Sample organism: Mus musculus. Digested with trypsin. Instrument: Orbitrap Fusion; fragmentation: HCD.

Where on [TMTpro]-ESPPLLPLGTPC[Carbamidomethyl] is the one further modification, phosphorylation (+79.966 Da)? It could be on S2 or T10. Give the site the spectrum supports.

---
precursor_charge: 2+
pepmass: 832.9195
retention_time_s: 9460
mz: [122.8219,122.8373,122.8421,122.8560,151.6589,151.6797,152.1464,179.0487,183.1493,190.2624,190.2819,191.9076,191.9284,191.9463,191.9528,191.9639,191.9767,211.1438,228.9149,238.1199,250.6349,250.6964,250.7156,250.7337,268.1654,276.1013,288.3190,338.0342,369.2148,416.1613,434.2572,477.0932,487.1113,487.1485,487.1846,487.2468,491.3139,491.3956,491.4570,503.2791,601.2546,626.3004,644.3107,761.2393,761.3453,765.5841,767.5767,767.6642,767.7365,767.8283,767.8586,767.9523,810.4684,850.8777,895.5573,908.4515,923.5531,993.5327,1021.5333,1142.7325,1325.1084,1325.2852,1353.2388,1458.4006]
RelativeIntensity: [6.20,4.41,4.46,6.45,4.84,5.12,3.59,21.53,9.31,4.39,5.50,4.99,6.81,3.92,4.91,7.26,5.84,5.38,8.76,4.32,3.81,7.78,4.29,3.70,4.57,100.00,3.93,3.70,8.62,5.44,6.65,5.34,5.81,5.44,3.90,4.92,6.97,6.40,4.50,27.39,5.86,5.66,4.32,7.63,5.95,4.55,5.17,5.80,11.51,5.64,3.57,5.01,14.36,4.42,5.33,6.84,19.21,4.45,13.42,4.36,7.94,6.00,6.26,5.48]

The residue carrying it is S2: [TMTpro]-ES[Phospho]PPLLPLGTPC[Carbamidomethyl]. Evidence: b2 at 601.2546, b5 at 908.4515 and b6 at 1021.5333. Fits S2. Does not fit T10.

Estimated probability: 0.99
Peak labels: y1 179.0487, internal-PL-CO 183.1493, internal-PL 211.1438, internal-PLG 268.1654, y2 276.1013, internal-PLGT 369.2148, y4-H2O 416.1613, b1 434.2572, b2-H3PO4 503.2791, b2 601.2546, y6-H2O 626.3004, y6 644.3107, b5-H3PO4 810.4684, b5 908.4515, b6-H3PO4 923.5531, a6 993.5327, b6 1021.5333